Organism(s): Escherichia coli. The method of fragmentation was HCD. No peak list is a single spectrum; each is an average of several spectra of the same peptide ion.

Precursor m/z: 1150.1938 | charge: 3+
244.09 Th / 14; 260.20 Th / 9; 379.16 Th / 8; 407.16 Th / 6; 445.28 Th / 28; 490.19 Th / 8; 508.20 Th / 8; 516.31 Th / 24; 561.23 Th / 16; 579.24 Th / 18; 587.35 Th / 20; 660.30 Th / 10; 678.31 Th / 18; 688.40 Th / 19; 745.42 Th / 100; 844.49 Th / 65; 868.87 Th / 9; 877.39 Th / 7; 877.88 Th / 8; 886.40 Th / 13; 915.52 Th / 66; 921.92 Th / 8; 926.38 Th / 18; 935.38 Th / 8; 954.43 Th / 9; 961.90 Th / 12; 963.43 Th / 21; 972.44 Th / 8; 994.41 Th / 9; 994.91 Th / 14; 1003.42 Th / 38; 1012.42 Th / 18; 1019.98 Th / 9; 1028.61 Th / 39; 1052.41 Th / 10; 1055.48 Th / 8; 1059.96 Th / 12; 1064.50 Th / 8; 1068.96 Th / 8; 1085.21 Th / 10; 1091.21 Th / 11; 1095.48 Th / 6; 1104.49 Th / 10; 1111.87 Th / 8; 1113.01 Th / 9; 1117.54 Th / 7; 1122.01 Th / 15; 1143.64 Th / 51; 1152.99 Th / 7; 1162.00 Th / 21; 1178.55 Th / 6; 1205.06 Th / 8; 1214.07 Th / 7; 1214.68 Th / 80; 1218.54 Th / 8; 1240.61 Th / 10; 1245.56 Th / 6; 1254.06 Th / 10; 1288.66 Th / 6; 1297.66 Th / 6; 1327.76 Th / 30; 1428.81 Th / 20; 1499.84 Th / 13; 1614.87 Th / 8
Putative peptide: DAGYTAVIS[Phospho]H[Phospho]RSGETEDATIADLAVGTAAGQIK
Certainty: low
Competing matches: DAGYTAVISH[Phospho]RSGET[Phospho]EDATIADLAVGTAAGQIK [very low]; DAGYTAVISH[Phospho]RS[Phospho]GETEDATIADLAVGTAAGQIK [very low]
Protein's organism: Escherichia coli
Fragment matches for the leading candidate:
m/z 260.20: y2
m/z 445.28: y4
m/z 516.31: y5
m/z 587.35: y6
m/z 688.40: y7
m/z 745.42: y8
m/z 844.49: y9
m/z 915.52: y10
m/z 1028.61: y11
m/z 1143.64: y12
m/z 1214.68: y13
m/z 1327.76: y14
m/z 1428.81: y15
m/z 1499.84: y16
m/z 1614.87: y17
m/z 244.09: b3
m/z 407.16: b4
m/z 508.20: b5
m/z 579.24: b6
m/z 678.31: b7
m/z 490.19: b5-H2O
m/z 561.23: b6-H2O
m/z 660.30: b7-H2O
m/z 868.87: b16-H3PO4++
m/z 926.38: b17-H3PO4++
m/z 961.90: b18-H3PO4++
m/z 1012.42: b19-H3PO4++
m/z 1052.41: b19-H2O++
m/z 1068.96: b20-H3PO4++
m/z 1104.49: b21-H3PO4++
m/z 1162.00: b22-H3PO4++
m/z 1218.54: b23-H3PO4++
m/z 1254.06: b24-H3PO4++
m/z 379.16: a4
m/z 1117.54: precursor-H3PO4+++